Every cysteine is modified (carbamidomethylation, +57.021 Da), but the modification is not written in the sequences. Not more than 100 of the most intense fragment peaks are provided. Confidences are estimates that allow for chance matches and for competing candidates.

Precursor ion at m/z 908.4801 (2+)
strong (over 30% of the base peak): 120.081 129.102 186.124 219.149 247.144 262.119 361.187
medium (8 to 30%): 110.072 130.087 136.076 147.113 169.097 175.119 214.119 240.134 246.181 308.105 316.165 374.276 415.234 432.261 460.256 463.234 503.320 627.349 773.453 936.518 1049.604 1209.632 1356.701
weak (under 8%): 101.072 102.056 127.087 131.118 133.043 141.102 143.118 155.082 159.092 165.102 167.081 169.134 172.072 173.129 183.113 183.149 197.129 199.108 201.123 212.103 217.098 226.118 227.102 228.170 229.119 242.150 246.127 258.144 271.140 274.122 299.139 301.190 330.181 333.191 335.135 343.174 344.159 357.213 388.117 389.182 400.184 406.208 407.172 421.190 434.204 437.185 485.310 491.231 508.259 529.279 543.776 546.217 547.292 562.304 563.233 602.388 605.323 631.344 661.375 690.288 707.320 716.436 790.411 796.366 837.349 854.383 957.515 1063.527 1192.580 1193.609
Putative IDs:
#1 VFNVFCLYGNVEKVK: 0.99
Precursor mass error: +3.7 ppm
Intensity explained: 75%
Source protein: Heterogeneous nuclear ribonucleoprotein L (HNRNPL, P14866)
Residues: 399-413
Taxon: Homo sapiens
Measured neutral mass: 1814.946 Da
Explained peaks: 102.06 [Imm-E], 120.08 [Imm-F], 129.10 [y1-H2O], 130.09 [y1-NH3], 133.04 [Imm-C(cam)], 136.08 [Imm-Y], 147.11 [y1], 172.07 [internal GN], 186.12 [internal NV-CO], 201.12 [internal VE-CO], 214.12 [internal NV], 219.15 [a2], 228.17 [y2-H2O], 229.12 [internal VE], 240.13 [internal EK-H2O], 246.13 [internal CL-CO], 246.18 [y2], 247.14 [b2], 258.14 [internal EK], 262.12 [internal FN], 271.14 [internal GNV], 274.12 [internal CL], 308.11 [internal FC], 333.19 [a3], 335.14 [internal YGN], 343.17 [b3-H2O], 344.16 [b3-NH3], 357.21 [internal VEK], 361.19 [b3], 374.28 [y3], 400.18 [internal GNVE], 407.17 [internal VFC], 421.19 [internal FCL], 432.26 [a4], 434.20 [internal YGNV], 437.19 [internal CLY], 460.26 [b4], 485.31 [y4-H2O], 503.32 [y4], 508.26 [internal FNVF], 602.39 [y5], 605.32 [y10++], 716.44 [y6], 773.45 [y7], 936.52 [y8], 1049.60 [y9], 1209.63 [y10], 1356.70 [y11]

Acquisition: Derived from Homo sapiens. Sample conditions: material: peripheral blood mononuclear cells; treatment: inflammatory stimulation; extract: nuclear proteins; method: Q Exactive LC-MS/MS. Proteins were cut into peptides with trypsin. These are HCD spectra.